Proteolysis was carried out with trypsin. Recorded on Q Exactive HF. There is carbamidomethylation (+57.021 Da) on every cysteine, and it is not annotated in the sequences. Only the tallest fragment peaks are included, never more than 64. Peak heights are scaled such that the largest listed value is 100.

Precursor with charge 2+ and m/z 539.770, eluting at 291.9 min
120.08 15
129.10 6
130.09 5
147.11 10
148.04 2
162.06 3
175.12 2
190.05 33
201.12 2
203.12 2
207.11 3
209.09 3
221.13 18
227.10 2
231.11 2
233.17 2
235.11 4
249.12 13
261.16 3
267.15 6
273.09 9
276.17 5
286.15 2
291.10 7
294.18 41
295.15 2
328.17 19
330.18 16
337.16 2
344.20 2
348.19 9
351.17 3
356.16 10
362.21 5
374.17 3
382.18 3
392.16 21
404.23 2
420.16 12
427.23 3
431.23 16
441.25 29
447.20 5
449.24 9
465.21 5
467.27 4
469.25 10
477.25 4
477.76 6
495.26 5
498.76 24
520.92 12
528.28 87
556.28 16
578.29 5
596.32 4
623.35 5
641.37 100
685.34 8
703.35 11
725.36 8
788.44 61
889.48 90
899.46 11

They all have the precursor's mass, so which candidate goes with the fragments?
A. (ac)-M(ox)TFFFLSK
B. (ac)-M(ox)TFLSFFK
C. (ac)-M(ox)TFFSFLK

B fits best. b and y ion matches: 6 for A, 9 for B and 6 for C.

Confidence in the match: very strong, 99%
Ion assignments: 120.08 (immonium F), 129.10 (y1-H2O), 130.09 (y1-NH3), 147.11 (y1), 162.06 (a1), 190.05 (b1), 201.12 (internal LS), 207.11 (internal SF-CO), 221.13 (internal TF-CO), 227.10 (b2-CH4SO), 231.11 (internal TF-H2O), 233.17 (internal FL-CO), 235.11 (internal SF), 249.12 (internal TF), 261.16 (internal FL), 267.15 (internal FF-CO), 273.09 (b2-H2O), 276.17 (y2-H2O), 291.10 (b2), 294.18 (y2), 295.15 (internal FF), 330.18 (internal FLS-H2O), 344.20 (internal TFL-H2O), 348.19 (internal FLS), 362.21 (internal TFL), 382.18 (internal SFF), 420.16 (b3-H2O), 441.25 (y3), 495.26 (internal FLSF), 528.28 (y4), 623.35 (y5-H2O), 641.37 (y5), 788.44 (y6), 889.48 (y7)